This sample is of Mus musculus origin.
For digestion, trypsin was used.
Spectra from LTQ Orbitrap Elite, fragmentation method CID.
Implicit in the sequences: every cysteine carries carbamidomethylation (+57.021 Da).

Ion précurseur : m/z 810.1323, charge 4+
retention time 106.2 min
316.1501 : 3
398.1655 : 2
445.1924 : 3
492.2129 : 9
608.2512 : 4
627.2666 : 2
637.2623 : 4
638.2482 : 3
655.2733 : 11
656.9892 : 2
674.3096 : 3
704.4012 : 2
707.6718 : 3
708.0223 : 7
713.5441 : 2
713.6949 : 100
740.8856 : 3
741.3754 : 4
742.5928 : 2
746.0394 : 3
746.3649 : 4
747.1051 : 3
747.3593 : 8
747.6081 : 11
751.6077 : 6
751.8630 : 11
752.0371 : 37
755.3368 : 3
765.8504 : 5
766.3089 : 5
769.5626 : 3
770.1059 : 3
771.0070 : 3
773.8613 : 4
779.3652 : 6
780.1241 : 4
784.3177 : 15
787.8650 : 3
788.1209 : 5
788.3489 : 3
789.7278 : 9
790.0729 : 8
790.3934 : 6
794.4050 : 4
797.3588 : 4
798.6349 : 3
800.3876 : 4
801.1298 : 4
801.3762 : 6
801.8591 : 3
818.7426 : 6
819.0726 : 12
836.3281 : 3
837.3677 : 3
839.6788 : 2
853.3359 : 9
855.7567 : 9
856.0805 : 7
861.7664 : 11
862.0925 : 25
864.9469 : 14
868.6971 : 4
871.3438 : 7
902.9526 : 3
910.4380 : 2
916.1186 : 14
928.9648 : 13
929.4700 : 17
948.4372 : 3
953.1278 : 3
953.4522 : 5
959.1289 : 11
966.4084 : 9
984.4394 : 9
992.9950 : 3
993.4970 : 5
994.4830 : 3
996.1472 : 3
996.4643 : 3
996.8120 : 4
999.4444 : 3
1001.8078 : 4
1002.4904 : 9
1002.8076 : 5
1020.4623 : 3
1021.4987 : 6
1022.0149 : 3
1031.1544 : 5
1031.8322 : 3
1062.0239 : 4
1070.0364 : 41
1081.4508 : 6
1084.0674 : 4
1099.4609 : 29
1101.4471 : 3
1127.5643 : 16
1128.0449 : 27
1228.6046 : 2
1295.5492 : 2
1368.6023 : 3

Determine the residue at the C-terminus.
Lysine, i.e. K.

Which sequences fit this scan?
{"FSQEYESIDPGQQFTWEHSNLEVNKPK": "99%"}

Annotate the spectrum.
{"740.8856": "y12^2+", "864.9469": "y14^2+", "928.9648": "y15^2+", "992.9950": "y16^2+", "1021.4987": "y17^2+", "1070.0364": "y18^2+", "713.6949": "y18^3+", "1127.5643": "y19^2+", "752.0371": "y19^3+", "789.7278": "y20^3+", "818.7426": "y21^3+", "861.7664": "y22^3+", "916.1186": "y23^3+", "959.1289": "y24^3+", "1001.8078": "y25^3+", "751.6077": "y25^4+", "492.2129": "b4", "655.2733": "b5", "784.3177": "b6", "871.3438": "b7", "984.4394": "b8", "1099.4609": "b9", "1031.1544": "b26^3+", "637.2623": "b5-H2O", "638.2482": "b5-NH3", "766.3089": "b6-H2O", "853.3359": "b7-H2O", "966.4084": "b8-H2O", "1081.4508": "b9-H2O", "316.1501": "SID internal", "398.1655": "DPGQ internal", "445.1924": "ESID internal", "751.8630": "y25^4+ M+1", "819.0726": "y21^3+ M+1", "929.4700": "y15^2+ M+1", "993.4970": "y16^2+ M+1"}